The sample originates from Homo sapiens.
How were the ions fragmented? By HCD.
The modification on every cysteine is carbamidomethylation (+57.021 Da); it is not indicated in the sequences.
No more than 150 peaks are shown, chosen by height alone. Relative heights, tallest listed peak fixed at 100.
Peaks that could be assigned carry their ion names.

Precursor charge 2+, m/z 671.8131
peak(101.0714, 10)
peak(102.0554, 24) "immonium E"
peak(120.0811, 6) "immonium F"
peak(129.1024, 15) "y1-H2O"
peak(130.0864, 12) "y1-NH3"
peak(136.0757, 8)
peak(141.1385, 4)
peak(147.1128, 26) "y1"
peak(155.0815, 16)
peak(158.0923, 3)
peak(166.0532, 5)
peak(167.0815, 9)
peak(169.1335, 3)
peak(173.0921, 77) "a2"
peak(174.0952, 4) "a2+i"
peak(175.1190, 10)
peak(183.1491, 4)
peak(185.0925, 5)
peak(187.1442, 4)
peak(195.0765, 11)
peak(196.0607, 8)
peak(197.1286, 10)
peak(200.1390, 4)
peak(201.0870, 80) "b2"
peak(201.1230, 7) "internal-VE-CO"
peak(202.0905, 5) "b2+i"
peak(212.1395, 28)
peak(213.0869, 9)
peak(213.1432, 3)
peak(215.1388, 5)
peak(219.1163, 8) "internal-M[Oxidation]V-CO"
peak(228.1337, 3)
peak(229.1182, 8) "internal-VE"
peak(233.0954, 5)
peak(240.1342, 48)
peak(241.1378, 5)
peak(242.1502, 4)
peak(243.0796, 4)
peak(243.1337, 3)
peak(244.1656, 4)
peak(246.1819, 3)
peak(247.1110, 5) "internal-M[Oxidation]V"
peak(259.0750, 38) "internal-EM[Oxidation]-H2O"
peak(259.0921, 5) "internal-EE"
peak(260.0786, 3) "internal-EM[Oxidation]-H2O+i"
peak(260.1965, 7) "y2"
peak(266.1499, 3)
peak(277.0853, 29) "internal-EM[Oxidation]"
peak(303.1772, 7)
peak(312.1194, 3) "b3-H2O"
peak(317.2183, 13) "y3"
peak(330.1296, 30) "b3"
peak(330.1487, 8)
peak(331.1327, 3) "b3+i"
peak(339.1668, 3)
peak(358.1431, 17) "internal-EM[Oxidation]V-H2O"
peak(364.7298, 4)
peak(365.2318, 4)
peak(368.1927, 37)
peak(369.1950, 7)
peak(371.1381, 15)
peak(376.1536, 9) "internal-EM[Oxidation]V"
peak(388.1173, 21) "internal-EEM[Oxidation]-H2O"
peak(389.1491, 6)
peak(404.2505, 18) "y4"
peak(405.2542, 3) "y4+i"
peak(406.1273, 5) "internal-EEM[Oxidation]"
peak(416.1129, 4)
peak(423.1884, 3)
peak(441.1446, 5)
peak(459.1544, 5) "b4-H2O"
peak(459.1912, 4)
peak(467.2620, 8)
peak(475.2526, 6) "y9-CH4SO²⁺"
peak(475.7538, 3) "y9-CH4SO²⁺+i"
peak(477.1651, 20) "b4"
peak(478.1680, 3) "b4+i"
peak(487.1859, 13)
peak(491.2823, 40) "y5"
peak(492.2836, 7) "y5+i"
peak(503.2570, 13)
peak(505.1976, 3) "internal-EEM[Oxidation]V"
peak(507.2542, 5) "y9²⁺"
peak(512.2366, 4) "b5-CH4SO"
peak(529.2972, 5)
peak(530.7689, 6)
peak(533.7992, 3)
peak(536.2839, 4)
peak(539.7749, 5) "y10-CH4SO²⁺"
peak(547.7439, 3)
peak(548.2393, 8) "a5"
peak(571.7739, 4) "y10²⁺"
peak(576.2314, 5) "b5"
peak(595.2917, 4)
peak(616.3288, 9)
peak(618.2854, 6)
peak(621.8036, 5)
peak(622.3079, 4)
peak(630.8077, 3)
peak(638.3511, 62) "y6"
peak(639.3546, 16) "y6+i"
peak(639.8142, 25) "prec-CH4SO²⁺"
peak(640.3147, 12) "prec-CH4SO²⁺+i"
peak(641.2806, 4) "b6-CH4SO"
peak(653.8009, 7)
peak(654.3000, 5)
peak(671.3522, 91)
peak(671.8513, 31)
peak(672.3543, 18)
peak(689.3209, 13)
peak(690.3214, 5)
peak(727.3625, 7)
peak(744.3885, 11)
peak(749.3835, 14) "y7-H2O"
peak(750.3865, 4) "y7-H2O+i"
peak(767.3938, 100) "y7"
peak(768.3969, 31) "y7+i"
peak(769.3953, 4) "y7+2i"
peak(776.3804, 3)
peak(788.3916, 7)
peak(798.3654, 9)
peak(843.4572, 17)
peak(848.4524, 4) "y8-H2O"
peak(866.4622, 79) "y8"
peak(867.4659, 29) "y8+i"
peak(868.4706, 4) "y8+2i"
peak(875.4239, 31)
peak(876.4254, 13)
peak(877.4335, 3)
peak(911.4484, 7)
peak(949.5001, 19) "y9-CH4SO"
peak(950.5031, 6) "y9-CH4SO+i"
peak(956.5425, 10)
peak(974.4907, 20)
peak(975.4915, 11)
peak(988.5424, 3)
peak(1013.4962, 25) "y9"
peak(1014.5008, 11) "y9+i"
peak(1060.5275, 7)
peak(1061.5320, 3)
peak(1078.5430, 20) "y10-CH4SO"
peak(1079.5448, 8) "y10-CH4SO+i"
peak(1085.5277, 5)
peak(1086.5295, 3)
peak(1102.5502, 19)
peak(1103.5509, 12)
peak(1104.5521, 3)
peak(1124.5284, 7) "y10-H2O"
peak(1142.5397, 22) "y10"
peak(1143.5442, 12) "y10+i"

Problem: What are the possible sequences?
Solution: AEEM[Oxidation]VEFSSGLK [0.99]

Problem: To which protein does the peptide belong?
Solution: ATP synthase F(1) complex subunit alpha, mitochondrial (ATP5F1A, P25705), residues 92 to 103.

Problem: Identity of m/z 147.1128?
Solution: Ion: y1. m/z: 147.1128. Corresponds to the last residue (K), charge 1+.